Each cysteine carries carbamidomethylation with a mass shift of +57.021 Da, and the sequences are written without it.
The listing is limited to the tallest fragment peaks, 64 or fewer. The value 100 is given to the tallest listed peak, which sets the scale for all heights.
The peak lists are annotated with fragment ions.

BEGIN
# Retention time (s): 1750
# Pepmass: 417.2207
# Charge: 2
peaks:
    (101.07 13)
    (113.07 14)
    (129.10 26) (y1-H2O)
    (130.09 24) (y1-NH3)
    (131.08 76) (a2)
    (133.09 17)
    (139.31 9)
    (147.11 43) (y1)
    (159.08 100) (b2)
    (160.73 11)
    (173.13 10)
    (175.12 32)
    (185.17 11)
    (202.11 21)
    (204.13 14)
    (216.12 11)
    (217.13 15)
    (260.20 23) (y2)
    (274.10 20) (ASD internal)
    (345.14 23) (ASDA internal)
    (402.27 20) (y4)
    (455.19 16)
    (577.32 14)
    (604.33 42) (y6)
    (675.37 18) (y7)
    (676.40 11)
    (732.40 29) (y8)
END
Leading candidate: TGASDAAIK
Confidence in the match: secure
Mods: none | Bonds covered: 6 of 8 | Order not fixed by the main ion series: S4-D5

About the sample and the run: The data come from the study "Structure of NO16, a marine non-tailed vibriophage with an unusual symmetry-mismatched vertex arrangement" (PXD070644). Organisms in this study: Vibrio anguillarum and Elsinorevirus NO16. The sample: strain: NO16; material: purified virions; extract: S-Trap trypsin digestion; genome: MH730557. The digestion used trypsin. For these measurements the instrument was Orbitrap Exploris 240 and fragmentation was done by HCD.